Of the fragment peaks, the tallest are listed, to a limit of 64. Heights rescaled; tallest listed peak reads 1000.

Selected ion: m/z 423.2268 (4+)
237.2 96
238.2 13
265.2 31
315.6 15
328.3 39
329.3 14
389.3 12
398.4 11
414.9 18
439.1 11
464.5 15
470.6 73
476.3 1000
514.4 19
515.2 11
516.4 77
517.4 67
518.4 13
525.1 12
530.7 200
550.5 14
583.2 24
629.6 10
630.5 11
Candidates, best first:
* TYFNHGGILHYVLR	90%
Modifications: none
Molecular formula: C80H116N22O19
Monoisotopic mass: 1688.8787 Da
Mass error: -0.4 ppm
Explained intensity: 75%
Cleavages seen: 3 of 13
Observed mass: 1688.878 Da
Assigned peaks: 237.2 (a2), 265.2 (b2), 476.3 (y12+++), 530.7 (y13+++), 583.2 (y10++)

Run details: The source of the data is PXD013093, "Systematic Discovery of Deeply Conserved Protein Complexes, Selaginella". Species of origin: Selaginella moellendorffii. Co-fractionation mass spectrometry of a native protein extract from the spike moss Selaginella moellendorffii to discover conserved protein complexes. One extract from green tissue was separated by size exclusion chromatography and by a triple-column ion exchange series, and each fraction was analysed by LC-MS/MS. Conditions of this sample: run type: fraction series; material: green tissue; extract: native protein extract, size exclusion chromatography; fraction: SEC fraction 23. Cleaved with trypsin. The instrument was Orbitrap Fusion Lumos. Fragments were measured at unit resolution, so match them within 0.5 m/z.